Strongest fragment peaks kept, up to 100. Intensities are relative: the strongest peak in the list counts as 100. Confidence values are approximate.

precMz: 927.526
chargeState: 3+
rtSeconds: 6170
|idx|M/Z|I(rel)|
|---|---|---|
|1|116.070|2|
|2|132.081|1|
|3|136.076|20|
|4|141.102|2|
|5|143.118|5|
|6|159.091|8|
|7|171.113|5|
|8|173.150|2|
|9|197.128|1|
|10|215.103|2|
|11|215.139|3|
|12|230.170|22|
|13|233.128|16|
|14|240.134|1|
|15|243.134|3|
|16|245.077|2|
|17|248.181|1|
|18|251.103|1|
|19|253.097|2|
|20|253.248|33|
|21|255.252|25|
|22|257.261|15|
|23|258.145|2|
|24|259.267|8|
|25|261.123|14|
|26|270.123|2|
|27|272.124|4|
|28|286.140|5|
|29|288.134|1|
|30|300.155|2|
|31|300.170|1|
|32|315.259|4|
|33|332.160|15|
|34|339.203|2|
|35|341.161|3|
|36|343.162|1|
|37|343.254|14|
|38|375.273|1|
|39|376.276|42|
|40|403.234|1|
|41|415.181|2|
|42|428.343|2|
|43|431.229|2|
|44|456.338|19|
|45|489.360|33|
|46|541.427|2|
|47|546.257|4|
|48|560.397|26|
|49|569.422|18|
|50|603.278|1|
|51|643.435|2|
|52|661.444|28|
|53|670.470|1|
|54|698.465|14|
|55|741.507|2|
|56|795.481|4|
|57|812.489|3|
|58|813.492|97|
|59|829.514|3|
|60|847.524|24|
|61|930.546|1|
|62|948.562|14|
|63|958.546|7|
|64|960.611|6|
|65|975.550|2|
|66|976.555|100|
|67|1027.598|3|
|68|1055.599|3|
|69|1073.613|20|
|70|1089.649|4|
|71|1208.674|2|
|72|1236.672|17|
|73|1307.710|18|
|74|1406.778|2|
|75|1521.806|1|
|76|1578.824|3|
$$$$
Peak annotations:
376.276  y1
489.360  y2
560.397  y3
661.444  y4
847.524  y5
960.611  y6
1089.649  y7
343.254  b1
456.338  b2
569.422  b3
698.465  b4
813.492  b5
976.555  b6
1073.613  b7
1236.672  b8
1307.710  b9
1406.778  b10
1521.806  b11
1578.824  b12
643.435  y4-H2O
829.514  y5-H2O
795.481  b5-H2O
958.546  b6-H2O
1055.599  b7-H2O
315.259  a1
428.343  a2
541.427  a3
670.470  a4
948.562  a6
1208.674  a8
143.118  int AV-CO
171.113  int AV
215.103  int VD
215.139  int IE-CO
233.128  int YP-CO
243.134  int IE
245.077  int ED
261.123  int YP
270.123  int WT-H2O
272.124  int VDG
286.140  int AVD
288.134  int WT
300.155  int GLE
300.170  int IW
332.160  int PYA
343.162  int AVDG
415.181  int DGLE
431.229  int PYAV
546.257  int PYAVD
603.278  int PYAVDG
136.076  imm Y
159.091  imm W
230.170  whole tag
Top hit: [TMT6plex]-LLIEDYPYAVDGLEIWTAIK[TMT6plex]
Estimated confidence: 99%
PTMs: a TMT 6/10/11-plex tag on the N-terminus and a TMT 6/10/11-plex tag on K20
Chemical formula: C127[13C]8H208N24[15N]2O36
Theoretical neutral mass: 2779.5454 Da
Share of listed intensity explained: 85%
Cleavages seen: 19 of 19
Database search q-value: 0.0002
Measured neutral mass: 2779.556 Da

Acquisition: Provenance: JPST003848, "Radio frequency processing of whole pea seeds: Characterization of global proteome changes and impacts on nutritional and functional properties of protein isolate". The sample comes from Lathyrus oleraceus subsp. oleraceus. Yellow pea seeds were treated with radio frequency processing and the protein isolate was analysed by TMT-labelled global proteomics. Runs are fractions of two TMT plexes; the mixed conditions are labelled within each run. Sample details: material: seed protein isolate. The peptides come from proteins digested with trypsin. Source instrument: Q Exactive.